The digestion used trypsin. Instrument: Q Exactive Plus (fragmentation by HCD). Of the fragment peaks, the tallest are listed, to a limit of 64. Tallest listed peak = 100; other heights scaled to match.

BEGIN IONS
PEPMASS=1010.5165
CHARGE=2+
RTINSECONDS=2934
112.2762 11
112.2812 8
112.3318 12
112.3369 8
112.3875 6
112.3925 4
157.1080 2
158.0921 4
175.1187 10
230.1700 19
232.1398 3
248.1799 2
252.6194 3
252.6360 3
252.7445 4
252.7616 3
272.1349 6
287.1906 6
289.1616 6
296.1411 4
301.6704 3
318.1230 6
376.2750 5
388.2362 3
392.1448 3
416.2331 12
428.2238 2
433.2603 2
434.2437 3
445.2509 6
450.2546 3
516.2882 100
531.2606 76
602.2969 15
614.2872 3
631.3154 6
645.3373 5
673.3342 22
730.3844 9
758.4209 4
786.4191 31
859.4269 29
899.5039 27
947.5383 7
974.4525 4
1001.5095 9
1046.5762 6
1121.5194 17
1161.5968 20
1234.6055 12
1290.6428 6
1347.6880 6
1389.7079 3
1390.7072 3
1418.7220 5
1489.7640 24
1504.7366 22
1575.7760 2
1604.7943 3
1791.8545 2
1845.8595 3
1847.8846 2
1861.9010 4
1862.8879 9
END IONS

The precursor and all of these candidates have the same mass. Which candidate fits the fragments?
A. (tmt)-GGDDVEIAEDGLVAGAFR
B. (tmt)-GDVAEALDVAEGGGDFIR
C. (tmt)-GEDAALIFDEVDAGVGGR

(tmt)-GEDAALIFDEVDAGVGGR, option C. Matched fragment ions of the b and y series: 5 for A, 2 for B and 28 for C.

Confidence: almost certain
Fragment matches: [(157.11, "y1-H2O"), (158.09, "y1-NH3"), (175.12, "y1"), (230.17, "tag ion"), (232.14, "y2"), (272.13, "y3-NH3"), (287.19, "b1"), (289.16, "y3"), (392.14, "internal-FDE"), (416.23, "b2"), (428.22, "y5-NH3"), (445.25, "y5"), (516.29, "y6"), (531.26, "b3"), (602.30, "b4"), (614.29, "y7-NH3"), (631.32, "y7"), (645.34, "a5"), (673.33, "b5"), (730.38, "y8"), (758.42, "a6"), (786.42, "b6"), (859.43, "y9"), (899.50, "b7"), (974.45, "y10"), (1001.51, "p-H2O^2"), (1046.58, "b8"), (1121.52, "y11"), (1161.60, "b9"), (1234.61, "y12"), (1290.64, "b10"), (1347.69, "y13"), (1389.71, "b11"), (1390.71, "b11 13C"), (1418.72, "y14"), (1489.76, "y15"), (1504.74, "b12"), (1575.78, "b13"), (1604.79, "y16")]